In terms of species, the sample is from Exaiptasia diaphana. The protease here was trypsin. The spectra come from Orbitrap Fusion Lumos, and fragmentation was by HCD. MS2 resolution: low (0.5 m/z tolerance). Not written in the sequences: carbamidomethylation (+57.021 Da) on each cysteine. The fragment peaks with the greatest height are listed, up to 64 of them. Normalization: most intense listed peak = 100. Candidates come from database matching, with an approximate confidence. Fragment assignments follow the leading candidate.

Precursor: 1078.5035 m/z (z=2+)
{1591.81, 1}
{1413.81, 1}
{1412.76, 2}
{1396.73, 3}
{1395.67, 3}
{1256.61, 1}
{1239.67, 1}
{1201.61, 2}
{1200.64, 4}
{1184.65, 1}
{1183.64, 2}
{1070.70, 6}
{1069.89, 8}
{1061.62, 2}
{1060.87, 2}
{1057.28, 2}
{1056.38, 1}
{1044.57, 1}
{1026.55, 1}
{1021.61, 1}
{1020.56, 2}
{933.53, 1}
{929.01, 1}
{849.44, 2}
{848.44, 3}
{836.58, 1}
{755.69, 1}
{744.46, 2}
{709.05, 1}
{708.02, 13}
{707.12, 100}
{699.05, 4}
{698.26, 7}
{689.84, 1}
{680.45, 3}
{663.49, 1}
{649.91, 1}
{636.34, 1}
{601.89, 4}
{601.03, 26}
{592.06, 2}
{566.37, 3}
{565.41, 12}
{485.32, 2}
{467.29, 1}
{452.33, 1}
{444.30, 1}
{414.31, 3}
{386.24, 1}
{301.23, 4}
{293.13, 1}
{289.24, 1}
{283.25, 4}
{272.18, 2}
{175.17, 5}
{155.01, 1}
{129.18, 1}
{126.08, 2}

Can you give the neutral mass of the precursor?
(m/z − 1.00728) × 2 = 2154.992 Da.

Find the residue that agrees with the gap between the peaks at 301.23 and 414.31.
With a residue mass of 113.08, leucine or isoleucine (L/I) matches the gap of 113.08.

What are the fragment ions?
175.17: y1 | 283.25: b3-H2O | 289.24: y2 | 301.23: b3 | 414.31: b4 | 452.33: y3 | 565.41: y4 | 566.37: y4 isotope | 601.03: y9^2 | 680.45: y5 | 707.12: y11^2 | 1020.56: y8-NH3 | 1021.61: y8-NH3 isotope | 1183.64: y9-NH3 | 1184.65: y9-NH3 isotope | 1200.64: y9 | 1201.61: y9 isotope | 1395.67: y11-NH3 | 1396.73: y11-NH3 isotope | 1591.81: b15

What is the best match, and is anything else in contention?
- ATQLAGSDPDYSNRDLYNR | 0.99

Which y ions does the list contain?
y1, y2, y3, y4, y5, y9 and y11.

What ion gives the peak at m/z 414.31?
The peak at m/z 414.31 is the ion b4, which here means the first 4 residues (ATQL), charge 1+.

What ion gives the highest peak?
Peak at m/z 707.12, assigned y11^2: the last 11 residues (PDYSNRDLYNR), charge 2+.